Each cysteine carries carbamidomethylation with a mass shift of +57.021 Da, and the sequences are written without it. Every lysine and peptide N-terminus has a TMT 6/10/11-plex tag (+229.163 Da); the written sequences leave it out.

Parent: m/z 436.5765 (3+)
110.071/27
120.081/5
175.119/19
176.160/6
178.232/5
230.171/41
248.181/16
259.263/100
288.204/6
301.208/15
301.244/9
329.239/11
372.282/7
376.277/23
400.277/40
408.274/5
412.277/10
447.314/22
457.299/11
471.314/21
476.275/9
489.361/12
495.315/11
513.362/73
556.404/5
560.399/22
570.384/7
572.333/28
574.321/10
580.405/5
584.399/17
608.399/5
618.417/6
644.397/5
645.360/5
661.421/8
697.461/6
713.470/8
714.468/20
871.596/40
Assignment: VM[Oxidation]M[Oxidation]IHFLR, 99%
Molecular formula: C56[13C]4H99N14[15N]O13S2
Calculated mass: 1306.7093 Da
Precursor error: -1.2 ppm
Intensity explained: 23%
Bonds covered: 5 of 7
Source protein: Putative transport protein YrrI (yrrI, O34472)
Residues: 341-348
Species: Bacillus subtilis
Precursor neutral mass: 1306.708 Da
Fragment ions:
Imm-H	110.07
Imm-F	120.08
y1	175.12
whole tag	230.17
y2	288.20
a1	301.24
b1	329.24
b2-CH4SO	412.28
b2	476.28
y4	572.33

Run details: The sample was sourced from Bacillus subtilis PY79. Recorded for this sample: strain: PY79; material: mature spores; extract: high pH reversed-phase peptide fraction; fraction: 7. For digestion, trypsin was used. Instrument | Orbitrap Fusion.